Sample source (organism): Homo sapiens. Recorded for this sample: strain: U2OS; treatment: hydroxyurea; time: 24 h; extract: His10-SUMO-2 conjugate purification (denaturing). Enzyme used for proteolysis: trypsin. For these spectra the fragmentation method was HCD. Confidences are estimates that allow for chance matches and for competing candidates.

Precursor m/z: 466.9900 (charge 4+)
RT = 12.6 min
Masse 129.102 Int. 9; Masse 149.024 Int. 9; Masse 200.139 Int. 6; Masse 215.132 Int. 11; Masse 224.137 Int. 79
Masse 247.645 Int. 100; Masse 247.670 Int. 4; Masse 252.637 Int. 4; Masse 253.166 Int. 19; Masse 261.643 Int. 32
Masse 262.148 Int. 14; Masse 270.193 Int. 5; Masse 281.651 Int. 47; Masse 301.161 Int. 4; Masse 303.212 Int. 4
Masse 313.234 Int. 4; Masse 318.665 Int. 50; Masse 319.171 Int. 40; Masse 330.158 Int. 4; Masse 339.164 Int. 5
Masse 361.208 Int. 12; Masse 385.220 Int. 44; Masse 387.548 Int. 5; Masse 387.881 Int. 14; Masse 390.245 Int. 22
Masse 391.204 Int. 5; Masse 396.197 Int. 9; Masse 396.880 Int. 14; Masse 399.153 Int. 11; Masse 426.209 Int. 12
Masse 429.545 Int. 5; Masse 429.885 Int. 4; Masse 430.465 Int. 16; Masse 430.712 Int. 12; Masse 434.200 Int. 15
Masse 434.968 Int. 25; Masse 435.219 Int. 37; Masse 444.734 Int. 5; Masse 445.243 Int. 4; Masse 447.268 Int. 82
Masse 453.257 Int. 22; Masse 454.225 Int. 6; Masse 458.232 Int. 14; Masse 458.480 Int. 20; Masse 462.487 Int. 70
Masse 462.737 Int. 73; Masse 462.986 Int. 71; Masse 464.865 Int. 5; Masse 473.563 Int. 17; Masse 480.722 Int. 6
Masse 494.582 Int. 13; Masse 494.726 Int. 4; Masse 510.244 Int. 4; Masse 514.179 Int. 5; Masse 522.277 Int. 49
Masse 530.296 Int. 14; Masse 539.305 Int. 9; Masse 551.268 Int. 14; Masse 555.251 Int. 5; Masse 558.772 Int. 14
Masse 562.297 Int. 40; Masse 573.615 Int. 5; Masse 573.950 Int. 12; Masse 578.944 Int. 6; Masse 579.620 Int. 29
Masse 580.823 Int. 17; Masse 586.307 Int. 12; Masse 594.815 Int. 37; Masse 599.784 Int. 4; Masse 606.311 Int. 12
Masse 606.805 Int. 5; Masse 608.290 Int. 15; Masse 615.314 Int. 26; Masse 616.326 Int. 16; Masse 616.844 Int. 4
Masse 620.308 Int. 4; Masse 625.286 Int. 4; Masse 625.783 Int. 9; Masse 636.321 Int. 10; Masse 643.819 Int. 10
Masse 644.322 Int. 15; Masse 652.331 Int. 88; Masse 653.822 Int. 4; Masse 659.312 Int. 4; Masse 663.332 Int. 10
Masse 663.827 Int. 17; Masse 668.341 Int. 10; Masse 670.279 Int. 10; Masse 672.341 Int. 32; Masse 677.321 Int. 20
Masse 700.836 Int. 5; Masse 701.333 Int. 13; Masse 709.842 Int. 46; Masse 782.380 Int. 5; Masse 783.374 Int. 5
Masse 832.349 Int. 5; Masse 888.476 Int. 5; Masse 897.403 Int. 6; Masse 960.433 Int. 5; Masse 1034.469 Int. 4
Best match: LRDHNIRPGEDDGSRK
Confidence: 0.99
PTMs: none | Share of listed intensity explained: 68% | Backbone bonds with an ion: 13 of 15 | From protein: Zinc finger protein 423 (ZNF423, Q2M1K9) | Precursor neutral mass: 1863.931 Da
Ions assigned:
303.212	y2
390.245	y3
447.268	y4
224.137	y4^2
562.297	y5
281.651	y5^2
677.321	y6
339.164	y6^2
960.433	y9
480.722	y9^2
558.772	y10^2
615.314	y11^2
672.341	y12^2
270.193	b2
385.220	b3
522.277	b4
261.643	b4^2
636.321	b5
318.665	b5^2
453.257	b7^2
530.296	b9^2
594.815	b10^2
396.880	b10^3
652.331	b11^2
435.219	b11^3
709.842	b12^2
473.563	b12^3
573.615	b15^3
129.102	y1-18
215.132	y4-18^2
659.312	y6-18
330.158	y6-18^2
606.311	y11-18^2
606.805	y11-17^2
663.332	y12-18^2
663.827	y12-17^2
253.166	b2-17
252.637	b4-18^2
888.476	b7-17
586.307	b10-17^2
643.819	b11-17^2
700.836	b12-18^2
701.333	b12-17^2
462.487	parent-18^4
462.737	parent-17^4
301.161	int(GSR)
399.153	int(PGED)
514.179	int(PGEDD)
462.986	parent-17^4 iso1
644.322	b11-17^2 iso1